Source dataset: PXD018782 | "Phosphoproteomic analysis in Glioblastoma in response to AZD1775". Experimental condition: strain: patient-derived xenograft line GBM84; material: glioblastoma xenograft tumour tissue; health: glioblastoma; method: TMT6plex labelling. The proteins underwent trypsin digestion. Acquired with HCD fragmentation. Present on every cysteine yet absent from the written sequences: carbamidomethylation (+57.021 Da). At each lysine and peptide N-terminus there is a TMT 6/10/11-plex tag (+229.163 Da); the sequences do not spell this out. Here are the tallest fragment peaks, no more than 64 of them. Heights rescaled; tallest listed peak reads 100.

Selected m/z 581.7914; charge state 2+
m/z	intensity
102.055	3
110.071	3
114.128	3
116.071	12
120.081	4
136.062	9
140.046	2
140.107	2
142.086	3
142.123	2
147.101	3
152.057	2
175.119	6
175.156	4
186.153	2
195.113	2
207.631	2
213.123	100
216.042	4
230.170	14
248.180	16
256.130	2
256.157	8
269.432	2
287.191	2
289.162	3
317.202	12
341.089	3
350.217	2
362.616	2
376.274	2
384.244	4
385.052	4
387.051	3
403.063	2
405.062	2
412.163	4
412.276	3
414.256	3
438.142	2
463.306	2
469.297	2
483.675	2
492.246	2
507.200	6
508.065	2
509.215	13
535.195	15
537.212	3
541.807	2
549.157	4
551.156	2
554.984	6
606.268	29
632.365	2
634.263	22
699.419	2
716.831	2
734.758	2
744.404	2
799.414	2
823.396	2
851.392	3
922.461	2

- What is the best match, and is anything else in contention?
  SPPPY(+79.97)VPP, 98%

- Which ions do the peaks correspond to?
  116.071 is y1, 195.113 is y2-H2O, 213.123 is y2, 216.042 is immonium Y(ph), 230.170 is tag ion, 317.202 is b1, 414.256 is b2, 438.142 is PPY(+79.97) internal, 535.195 is PPPY(+79.97) internal, 537.212 is y4-H2O, 634.263 is PPPY(+79.97)V internal, 823.396 is a5, 851.392 is b5